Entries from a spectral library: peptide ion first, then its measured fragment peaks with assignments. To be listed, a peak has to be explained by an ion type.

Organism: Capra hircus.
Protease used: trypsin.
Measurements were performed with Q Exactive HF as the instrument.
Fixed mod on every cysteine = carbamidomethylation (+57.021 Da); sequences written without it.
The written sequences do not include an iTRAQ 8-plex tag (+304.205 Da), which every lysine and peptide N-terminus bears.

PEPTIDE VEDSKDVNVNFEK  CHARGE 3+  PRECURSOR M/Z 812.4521
Peak: 376.28, Intensity: 2186 [a1]
Peak: 404.28, Intensity: 10000 [b1]
Peak: 451.32, Intensity: 7366 [y1]
Peak: 533.32, Intensity: 4166 [b2]
Peak: 580.36, Intensity: 2704 [y2]
Peak: 584.34, Intensity: 1857 [b5^2+]
Peak: 641.85, Intensity: 5752 [b6^2+]
Peak: 648.35, Intensity: 7677 [b3]
Peak: 727.43, Intensity: 2499 [y3]
Peak: 735.38, Intensity: 1997 [b4]
Peak: 748.41, Intensity: 4460 [b8^2+]
Peak: 824.45, Intensity: 1629 [y4-NH3]
Peak: 841.47, Intensity: 3784 [y4]
Peak: 1054.58, Intensity: 1445 [y6]
Posterior probability: 99%

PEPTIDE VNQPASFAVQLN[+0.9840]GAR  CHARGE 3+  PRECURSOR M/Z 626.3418
Peak: 101.07, Intensity: 2556 [immonium Q]
Peak: 112.09, Intensity: 573 [immonium R-NH3]
Peak: 129.07, Intensity: 481 [GA internal]
Peak: 141.10, Intensity: 1880 [PA-CO internal]
Peak: 158.09, Intensity: 1648 [y1-NH3]
Peak: 169.10, Intensity: 1175 [PA internal]
Peak: 173.06, Intensity: 519 [N[+0.9840]G internal]
Peak: 175.12, Intensity: 4187 [y1]
Peak: 191.12, Intensity: 334 [FA-CO internal]
Peak: 207.11, Intensity: 1174 [SF-CO internal]
Peak: 219.11, Intensity: 875 [FA internal]
Peak: 228.13, Intensity: 1423 [VQ internal]
Peak: 229.13, Intensity: 506 [y2-NH3]
Peak: 235.11, Intensity: 914 [SF internal]
Peak: 238.12, Intensity: 2012 [PAS-H2O internal]
Peak: 243.11, Intensity: 1080 [NQ internal]
Peak: 256.13, Intensity: 1342 [PAS internal]
Peak: 286.15, Intensity: 879 [y3-NH3]
Peak: 299.17, Intensity: 802 [AVQ internal]
Peak: 303.18, Intensity: 9292 [y3]
Peak: 306.14, Intensity: 1031 [ASF internal]
Peak: 357.18, Intensity: 335 [QLN[+0.9840] internal]
Peak: 376.28, Intensity: 786 [a1]
Peak: 401.18, Intensity: 805 [y4-NH3]
Peak: 404.28, Intensity: 7715 [b1]
Peak: 418.20, Intensity: 1539 [y4]
Peak: 490.33, Intensity: 753 [a2]
Peak: 514.26, Intensity: 423 [y5-NH3]
Peak: 518.32, Intensity: 5527 [b2]
Peak: 531.29, Intensity: 2561 [y5]
Peak: 618.38, Intensity: 1552 [a3]
Peak: 629.36, Intensity: 1035 [b3-NH3]
Peak: 642.33, Intensity: 1288 [y6-NH3]
Peak: 646.38, Intensity: 10000 [b3]
Peak: 659.35, Intensity: 2910 [y6]
Peak: 758.42, Intensity: 2854 [y7]
Peak: 812.44, Intensity: 343 [y8-NH3]
Peak: 814.47, Intensity: 651 [b5]
Peak: 829.45, Intensity: 2448 [y8]
Peak: 883.49, Intensity: 1769 [b6-H2O]
Peak: 901.51, Intensity: 1154 [b6]
Peak: 976.53, Intensity: 1145 [y9]
Peak: 1048.56, Intensity: 408 [b7]
Peak: 1063.55, Intensity: 2196 [y10]
Posterior probability: 99%

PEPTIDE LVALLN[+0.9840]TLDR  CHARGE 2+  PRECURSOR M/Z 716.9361
Peak: 112.09, Intensity: 448 [immonium R-NH3]
Peak: 157.13, Intensity: 102 [AL-CO internal]
Peak: 158.09, Intensity: 550 [y1-NH3]
Peak: 171.11, Intensity: 171 [VA internal]
Peak: 175.12, Intensity: 5371 [y1]
Peak: 185.13, Intensity: 104 [AL internal]
Peak: 187.14, Intensity: 367 [TL-CO internal]
Peak: 199.18, Intensity: 122 [LL-CO internal]
Peak: 215.14, Intensity: 170 [TL internal]
Peak: 217.08, Intensity: 149 [N[+0.9840]T internal]
Peak: 227.18, Intensity: 107 [LL internal]
Peak: 229.12, Intensity: 195 [LN[+0.9840] internal]
Peak: 273.12, Intensity: 1057 [y2-NH3]
Peak: 284.20, Intensity: 580 [VAL internal]
Peak: 290.15, Intensity: 247 [y2]
Peak: 312.16, Intensity: 319 [LN[+0.9840]T-H2O internal]
Peak: 330.17, Intensity: 327 [LN[+0.9840]T internal]
Peak: 386.20, Intensity: 409 [y3-NH3]
Peak: 390.30, Intensity: 775 [a1]
Peak: 397.28, Intensity: 164 [VALL internal]
Peak: 403.23, Intensity: 254 [y3]
Peak: 418.29, Intensity: 4446 [b1]
Peak: 445.19, Intensity: 214 [N[+0.9840]TLD internal]
Peak: 486.27, Intensity: 321 [y4-H2O]
Peak: 487.25, Intensity: 322 [y4-NH3]
Peak: 489.37, Intensity: 395 [a2]
Peak: 504.28, Intensity: 10000 [y4]
Peak: 517.36, Intensity: 1542 [b2]
Peak: 560.40, Intensity: 189 [a3]
Peak: 588.40, Intensity: 1788 [b3]
Peak: 601.29, Intensity: 307 [y5-H2O]
Peak: 602.28, Intensity: 602 [y5-NH3]
Peak: 619.30, Intensity: 2893 [y5]
Peak: 673.49, Intensity: 114 [a4]
Peak: 701.48, Intensity: 824 [b4]
Peak: 732.39, Intensity: 673 [y6]
Peak: 814.57, Intensity: 292 [b5]
Peak: 845.48, Intensity: 596 [y7]
Peak: 898.49, Intensity: 105 [y8-H2O]
Peak: 916.51, Intensity: 1450 [y8]
Peak: 929.60, Intensity: 275 [b6]
Peak: 997.57, Intensity: 109 [y9-H2O]
Peak: 1015.58, Intensity: 1832 [y9]
Posterior probability: 99%